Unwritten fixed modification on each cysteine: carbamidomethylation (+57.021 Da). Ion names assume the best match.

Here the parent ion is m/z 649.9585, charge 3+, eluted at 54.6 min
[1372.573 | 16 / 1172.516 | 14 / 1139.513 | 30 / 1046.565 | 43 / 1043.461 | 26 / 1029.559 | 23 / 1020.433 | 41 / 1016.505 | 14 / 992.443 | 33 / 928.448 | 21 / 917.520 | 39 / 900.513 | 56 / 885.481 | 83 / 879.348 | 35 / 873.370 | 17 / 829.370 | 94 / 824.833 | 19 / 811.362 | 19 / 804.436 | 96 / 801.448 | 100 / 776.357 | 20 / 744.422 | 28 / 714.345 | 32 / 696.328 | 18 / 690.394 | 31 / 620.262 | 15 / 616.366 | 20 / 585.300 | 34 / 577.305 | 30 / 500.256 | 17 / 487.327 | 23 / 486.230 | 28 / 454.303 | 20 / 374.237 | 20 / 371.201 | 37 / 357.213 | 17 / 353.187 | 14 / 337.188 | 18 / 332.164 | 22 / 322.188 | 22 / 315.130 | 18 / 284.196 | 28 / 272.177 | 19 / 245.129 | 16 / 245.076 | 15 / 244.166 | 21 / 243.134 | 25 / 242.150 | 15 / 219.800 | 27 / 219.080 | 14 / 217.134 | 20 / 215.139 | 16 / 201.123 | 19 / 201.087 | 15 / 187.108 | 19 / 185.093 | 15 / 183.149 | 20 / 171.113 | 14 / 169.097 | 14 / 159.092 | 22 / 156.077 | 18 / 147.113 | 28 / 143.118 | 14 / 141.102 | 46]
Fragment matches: y1 147.113, a2 217.134, b2 245.129, b3 332.164, y3-H2O 353.187, y3 371.201, y4 486.230, internal PSMLA 500.256, y5 585.300, y6-H2O 696.328, y6 714.345, b7 776.357, y7-H2O 811.362, y7 829.370, y8 928.448, a9 992.443, b9 1020.433, y9 1043.461, y10 1172.516, y12 1372.573
Leading candidate: FPSMLAEEDVDEVDHSK
Reliability: very high, 99%
Modified residues: none
Molecular formula: C83H126N20O32S
Calculated mass: 1946.8568 Da
Share of listed intensity explained: 31%
Bonds covered: 12 of 16
Protein match: [F-actin]-monooxygenase Mical (Mical, Q86BA1)
Location: 2411-2427
Precursor neutral mass: 1946.854 Da

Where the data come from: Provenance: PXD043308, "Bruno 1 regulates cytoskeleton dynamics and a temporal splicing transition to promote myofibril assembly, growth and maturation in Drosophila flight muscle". The sample analysed here came from Drosophila melanogaster. Sample conditions: material: flight muscle. For digestion, trypsin was used. Note that the data were acquired on Q Exactive HF with HCD fragmentation.